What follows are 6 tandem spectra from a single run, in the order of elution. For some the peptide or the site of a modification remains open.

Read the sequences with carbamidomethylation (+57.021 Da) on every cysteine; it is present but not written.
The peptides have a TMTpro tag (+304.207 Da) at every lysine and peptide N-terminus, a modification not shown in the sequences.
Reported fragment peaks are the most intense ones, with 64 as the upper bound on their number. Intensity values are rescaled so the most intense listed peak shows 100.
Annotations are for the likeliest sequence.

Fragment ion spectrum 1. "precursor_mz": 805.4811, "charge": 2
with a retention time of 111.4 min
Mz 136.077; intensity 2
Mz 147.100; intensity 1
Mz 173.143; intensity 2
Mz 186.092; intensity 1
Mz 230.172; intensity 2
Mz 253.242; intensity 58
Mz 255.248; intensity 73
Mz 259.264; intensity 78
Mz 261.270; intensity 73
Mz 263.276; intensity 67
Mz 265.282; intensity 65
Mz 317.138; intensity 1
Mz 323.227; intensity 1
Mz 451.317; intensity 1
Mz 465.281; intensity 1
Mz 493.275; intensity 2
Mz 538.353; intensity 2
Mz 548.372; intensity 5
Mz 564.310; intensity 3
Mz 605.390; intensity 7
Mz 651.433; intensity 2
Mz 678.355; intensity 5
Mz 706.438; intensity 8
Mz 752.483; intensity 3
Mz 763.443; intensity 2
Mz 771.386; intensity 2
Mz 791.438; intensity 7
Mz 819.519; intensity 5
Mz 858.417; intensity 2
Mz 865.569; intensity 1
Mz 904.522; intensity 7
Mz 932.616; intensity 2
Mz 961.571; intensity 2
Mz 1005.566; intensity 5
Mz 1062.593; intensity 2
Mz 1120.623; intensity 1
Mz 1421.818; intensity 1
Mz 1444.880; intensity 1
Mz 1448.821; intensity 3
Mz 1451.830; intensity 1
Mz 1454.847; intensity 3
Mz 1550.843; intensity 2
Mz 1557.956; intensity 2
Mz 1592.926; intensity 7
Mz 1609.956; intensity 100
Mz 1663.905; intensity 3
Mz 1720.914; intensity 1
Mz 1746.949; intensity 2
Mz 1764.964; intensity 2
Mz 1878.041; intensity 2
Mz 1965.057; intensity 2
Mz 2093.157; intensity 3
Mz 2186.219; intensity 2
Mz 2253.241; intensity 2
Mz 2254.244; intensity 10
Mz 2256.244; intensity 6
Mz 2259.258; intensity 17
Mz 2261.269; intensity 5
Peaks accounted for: y1 +K 451.32, y2 +P 548.37, y3 +G 605.39, y4 +T 706.44, y5 +L 819.52, y6 +L 932.62, b2 +GM 493.28, b3 +A 564.31, b4 +N 678.36, b5 +L 791.44, b6 +L 904.52, b7 +T 1005.57, b8 +G 1062.59, a2 465.28, a5 763.44, parent 1609.96
Candidate: GMANLLTGPK
Chance of being right: 90%
Calculated mass: 1608.9518 Da

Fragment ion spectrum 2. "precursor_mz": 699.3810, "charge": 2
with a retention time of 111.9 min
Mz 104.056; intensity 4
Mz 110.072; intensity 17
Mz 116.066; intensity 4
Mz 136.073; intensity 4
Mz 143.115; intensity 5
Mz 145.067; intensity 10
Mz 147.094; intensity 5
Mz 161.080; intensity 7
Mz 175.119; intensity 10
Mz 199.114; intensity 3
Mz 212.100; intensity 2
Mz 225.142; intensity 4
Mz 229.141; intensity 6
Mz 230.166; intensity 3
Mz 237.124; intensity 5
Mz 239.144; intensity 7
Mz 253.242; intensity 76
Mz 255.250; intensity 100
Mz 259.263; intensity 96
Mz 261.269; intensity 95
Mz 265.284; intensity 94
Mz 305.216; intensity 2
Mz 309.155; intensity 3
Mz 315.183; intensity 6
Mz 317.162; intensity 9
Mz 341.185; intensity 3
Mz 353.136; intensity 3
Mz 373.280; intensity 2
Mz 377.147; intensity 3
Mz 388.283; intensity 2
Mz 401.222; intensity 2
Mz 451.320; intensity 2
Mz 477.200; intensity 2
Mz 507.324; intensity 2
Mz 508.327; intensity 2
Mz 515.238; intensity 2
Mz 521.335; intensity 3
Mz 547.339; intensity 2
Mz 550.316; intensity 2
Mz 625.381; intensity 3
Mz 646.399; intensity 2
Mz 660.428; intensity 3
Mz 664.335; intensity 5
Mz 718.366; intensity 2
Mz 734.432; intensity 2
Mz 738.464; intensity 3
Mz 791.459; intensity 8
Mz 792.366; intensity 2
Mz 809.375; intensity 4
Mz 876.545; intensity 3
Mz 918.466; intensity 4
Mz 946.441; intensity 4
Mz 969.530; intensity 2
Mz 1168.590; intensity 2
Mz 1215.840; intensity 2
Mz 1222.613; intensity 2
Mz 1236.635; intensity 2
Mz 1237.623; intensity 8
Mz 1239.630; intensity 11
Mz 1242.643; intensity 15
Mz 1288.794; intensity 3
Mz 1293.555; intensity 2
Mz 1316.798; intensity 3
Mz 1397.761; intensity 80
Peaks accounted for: y1 +R 175.12, b3 +SGT 550.32, b5 +LA 734.43, b6 +G 791.46, y4-NH3 477.20, parent 1397.76, whole tag 305.22
Candidate: SGTLAGIMGMR
Chance of being right: 45%

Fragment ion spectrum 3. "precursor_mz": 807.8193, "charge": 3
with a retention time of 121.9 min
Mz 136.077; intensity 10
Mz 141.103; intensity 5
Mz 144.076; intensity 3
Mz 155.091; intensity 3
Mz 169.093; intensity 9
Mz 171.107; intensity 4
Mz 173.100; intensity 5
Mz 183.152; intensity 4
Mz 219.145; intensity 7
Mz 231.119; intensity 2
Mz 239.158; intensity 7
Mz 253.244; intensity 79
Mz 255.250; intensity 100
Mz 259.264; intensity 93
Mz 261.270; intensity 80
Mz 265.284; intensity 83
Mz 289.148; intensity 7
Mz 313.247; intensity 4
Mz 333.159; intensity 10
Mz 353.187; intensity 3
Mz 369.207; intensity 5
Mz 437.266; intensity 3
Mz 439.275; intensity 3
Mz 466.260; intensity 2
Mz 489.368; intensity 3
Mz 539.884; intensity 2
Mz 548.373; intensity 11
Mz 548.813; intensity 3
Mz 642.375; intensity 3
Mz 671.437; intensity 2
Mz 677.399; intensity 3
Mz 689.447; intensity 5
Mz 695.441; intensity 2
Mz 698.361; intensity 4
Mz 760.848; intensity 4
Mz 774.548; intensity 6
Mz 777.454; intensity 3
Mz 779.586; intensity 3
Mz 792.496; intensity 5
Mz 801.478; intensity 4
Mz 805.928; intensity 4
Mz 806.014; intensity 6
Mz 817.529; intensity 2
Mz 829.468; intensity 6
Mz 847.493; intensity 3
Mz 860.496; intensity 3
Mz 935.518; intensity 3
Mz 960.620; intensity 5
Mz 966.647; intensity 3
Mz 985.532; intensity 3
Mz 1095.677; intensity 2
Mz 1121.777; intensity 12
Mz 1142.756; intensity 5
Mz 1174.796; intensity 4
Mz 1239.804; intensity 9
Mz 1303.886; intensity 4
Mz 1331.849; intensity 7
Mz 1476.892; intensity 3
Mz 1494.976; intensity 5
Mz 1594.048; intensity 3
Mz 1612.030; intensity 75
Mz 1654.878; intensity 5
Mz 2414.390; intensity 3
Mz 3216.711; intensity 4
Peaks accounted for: y4 774.55, y8 1142.76, y9 +P 1239.80, b6 829.47, y11-H2O^2 695.44, y12-H2O 1476.89, parent-H2O^3 801.48
Candidate: TASPPAPSPAPPAISPIIK at M+1
Chance of being right: 50%
Other possibilities: NLTKILAAVVGGERSER (10%)
The fragments do not clearly separate these candidates.

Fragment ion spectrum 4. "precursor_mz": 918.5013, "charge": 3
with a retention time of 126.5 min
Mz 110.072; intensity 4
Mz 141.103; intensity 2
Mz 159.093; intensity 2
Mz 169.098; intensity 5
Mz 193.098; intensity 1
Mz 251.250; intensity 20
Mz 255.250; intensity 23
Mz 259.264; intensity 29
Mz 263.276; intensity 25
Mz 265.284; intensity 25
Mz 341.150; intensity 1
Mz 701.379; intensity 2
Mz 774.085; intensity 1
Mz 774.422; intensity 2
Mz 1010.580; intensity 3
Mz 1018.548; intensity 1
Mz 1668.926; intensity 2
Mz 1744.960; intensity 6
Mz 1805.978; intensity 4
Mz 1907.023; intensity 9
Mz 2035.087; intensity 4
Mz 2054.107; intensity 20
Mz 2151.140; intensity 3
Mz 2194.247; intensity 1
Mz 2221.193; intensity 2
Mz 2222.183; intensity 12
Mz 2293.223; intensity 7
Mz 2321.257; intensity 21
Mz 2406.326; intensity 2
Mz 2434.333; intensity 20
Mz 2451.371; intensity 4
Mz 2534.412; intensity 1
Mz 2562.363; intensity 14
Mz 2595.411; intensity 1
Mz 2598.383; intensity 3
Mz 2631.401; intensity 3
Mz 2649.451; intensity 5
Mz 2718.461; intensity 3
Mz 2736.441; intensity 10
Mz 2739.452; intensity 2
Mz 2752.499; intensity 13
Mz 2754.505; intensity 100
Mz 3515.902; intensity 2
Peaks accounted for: b18 2054.11, b20 +PA 2222.18, b22 +SP 2406.33, b18-H2O^2 1018.55, parent 2752.50
Candidate: ATAPPRDSVPSVRGSVTAPASPTAR at M+1
Chance of being right: 45%

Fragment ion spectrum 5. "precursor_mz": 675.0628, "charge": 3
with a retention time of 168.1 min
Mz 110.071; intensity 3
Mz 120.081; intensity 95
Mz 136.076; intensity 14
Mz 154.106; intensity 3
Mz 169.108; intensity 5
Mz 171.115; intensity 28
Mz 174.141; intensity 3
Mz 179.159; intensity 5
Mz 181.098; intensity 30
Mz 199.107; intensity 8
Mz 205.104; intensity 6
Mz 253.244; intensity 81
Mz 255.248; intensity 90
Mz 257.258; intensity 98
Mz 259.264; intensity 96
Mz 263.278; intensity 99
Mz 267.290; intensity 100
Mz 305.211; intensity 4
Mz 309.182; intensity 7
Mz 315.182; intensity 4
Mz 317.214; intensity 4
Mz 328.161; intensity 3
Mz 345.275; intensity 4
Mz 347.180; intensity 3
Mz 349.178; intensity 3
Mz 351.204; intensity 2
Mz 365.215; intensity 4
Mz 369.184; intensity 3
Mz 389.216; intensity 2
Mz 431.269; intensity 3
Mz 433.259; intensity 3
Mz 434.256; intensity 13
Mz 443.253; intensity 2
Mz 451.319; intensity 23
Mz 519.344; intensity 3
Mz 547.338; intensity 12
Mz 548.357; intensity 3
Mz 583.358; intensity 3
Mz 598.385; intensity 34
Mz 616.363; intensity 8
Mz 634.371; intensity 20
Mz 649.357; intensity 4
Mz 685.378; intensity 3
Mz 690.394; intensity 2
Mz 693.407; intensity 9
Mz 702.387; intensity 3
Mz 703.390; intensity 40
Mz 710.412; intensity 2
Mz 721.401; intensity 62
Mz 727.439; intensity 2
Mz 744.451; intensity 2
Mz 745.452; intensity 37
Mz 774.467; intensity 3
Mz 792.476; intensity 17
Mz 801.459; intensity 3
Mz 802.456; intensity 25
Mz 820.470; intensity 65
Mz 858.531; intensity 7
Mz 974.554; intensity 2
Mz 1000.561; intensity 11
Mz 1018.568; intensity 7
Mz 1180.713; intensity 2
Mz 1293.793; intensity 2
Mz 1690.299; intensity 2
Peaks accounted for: y1 +K 451.32, y2 +F 598.39, y3 +F 745.45, y4 +L 858.53, b1 +E 434.26, b2 +I 547.34, b3 +S 634.37, b4 +S 721.40, b5 +V 820.47, b7 +PT 1018.57, y3-H2O 727.44, b3-H2O 616.36, b4-H2O 703.39, b5-H2O 802.46, b7-H2O 1000.56, a2 519.34, a4 693.41, a5 792.48, imm. F 120.08, whole tag 305.21
Candidate: EISSVPTFLFFK
Chance of being right: 99%
Calculated mass: 2022.1687 Da

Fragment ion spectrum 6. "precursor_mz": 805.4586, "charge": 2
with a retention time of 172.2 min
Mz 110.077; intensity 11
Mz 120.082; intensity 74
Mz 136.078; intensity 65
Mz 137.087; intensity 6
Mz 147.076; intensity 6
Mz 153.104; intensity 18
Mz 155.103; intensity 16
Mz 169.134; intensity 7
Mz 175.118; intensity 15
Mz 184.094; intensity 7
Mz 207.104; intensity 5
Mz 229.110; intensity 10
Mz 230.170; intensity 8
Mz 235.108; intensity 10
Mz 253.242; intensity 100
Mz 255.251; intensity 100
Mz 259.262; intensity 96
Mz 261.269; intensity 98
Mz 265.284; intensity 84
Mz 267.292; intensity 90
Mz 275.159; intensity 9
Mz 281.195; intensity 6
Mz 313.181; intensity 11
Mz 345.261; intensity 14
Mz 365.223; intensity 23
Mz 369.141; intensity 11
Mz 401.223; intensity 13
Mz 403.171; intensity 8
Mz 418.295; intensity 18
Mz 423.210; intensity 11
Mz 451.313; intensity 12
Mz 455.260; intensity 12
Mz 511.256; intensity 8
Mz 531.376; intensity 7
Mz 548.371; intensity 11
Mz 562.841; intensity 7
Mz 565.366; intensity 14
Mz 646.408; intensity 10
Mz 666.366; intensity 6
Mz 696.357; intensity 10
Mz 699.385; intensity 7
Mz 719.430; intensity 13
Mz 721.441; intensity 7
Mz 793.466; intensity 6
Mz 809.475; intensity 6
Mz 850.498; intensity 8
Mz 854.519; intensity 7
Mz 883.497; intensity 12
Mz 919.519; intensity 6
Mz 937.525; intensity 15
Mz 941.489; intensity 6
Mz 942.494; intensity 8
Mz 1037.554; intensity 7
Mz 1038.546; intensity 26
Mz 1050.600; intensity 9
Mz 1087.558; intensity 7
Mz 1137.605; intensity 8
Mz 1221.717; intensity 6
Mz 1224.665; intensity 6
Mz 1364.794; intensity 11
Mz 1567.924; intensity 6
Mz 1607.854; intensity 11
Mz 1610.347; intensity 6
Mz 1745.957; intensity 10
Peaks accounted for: b1 +L 418.30, b2 +L 531.38, b3 +D 646.41, b4 +F 793.47, b5 +G 850.50, b6 +S 937.53, b7 +L 1050.60, b10 +SNL 1364.79, y4-H2O 455.26, b6-H2O 919.52, imm. F 120.08
Candidate: LLDFGSLSNLQV
Chance of being right: 80%

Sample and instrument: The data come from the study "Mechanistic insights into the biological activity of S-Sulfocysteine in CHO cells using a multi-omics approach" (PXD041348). Species of origin: Cricetulus griseus. Cell pellets lysed in RIPA, reduced/alkylated, on-bead trypsin digestion (KingFisher), TMTpro 16plex labeling, mixed, high-pH reversed-phase fractionation; nanoLC on Aurora C18 column with timsTOF Pro in DDA-PASEF positive mode. The sample: run type: fraction series; strain: CHO-K1 GS; material: cells; extract: tryptic peptides, high pH reversed-phase fraction; fraction: fraction 4. Proteolysis was carried out with trypsin. Instrument of acquisition: timsTOF Pro.